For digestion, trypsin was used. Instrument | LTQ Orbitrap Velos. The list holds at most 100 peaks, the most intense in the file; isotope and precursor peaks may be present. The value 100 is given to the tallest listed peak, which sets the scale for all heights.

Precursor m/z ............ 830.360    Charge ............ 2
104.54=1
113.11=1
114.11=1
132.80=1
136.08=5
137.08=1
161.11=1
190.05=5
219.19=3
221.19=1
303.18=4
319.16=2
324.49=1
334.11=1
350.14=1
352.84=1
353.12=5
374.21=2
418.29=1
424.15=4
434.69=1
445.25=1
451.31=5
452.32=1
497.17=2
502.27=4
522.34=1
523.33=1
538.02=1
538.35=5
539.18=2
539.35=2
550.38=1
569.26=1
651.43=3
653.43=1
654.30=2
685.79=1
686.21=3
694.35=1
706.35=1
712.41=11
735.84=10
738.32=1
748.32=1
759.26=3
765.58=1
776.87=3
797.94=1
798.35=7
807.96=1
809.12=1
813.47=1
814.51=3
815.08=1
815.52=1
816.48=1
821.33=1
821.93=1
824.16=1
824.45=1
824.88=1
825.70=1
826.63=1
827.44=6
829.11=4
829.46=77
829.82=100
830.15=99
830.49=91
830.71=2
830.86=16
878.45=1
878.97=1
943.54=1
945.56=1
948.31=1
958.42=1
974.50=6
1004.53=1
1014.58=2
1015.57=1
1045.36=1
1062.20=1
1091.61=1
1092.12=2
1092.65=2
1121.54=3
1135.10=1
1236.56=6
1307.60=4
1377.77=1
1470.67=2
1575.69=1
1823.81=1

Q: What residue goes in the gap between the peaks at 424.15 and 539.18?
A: A difference of 115.03 is observed; it matches aspartate (D), residue mass 115.03.

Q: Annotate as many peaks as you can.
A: [(113.11, "tag reporter"), (114.11, "tag reporter"), (136.08, "Y immonium"), (137.08, "Y immonium isotope"), (190.05, "b1"), (303.18, "y3"), (334.11, "internal ADM(ox)"), (350.14, "internal YAD"), (353.12, "b2"), (374.21, "y4"), (424.15, "b3"), (445.25, "y5"), (497.17, "internal YADM(ox)"), (502.27, "y6"), (539.18, "b4"), (654.30, "y13++"), (686.21, "b5"), (712.41, "y8"), (735.84, "y14++"), (798.35, "prec-CH4SO++"), (827.44, "y9"), (948.31, "b7"), (974.50, "y10"), (1045.36, "b8"), (1121.54, "y11"), (1236.56, "y12"), (1307.60, "y13"), (1470.67, "y14")]

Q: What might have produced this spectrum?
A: {"(ac)-M(ox)YADM(ox)FDPLGAAGAR": "firm"}

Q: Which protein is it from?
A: RPN13 DEUBAD domain-containing protein (PTTT1_LOCUS34439, A0A8J9SR81), residues 1 to 15.

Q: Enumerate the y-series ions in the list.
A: y3, y4, y5, y6, y8, y9, y10, y11, y12, y13 and y14.

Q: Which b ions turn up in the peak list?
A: b1, b2, b3, b4, b5, b7 and b8.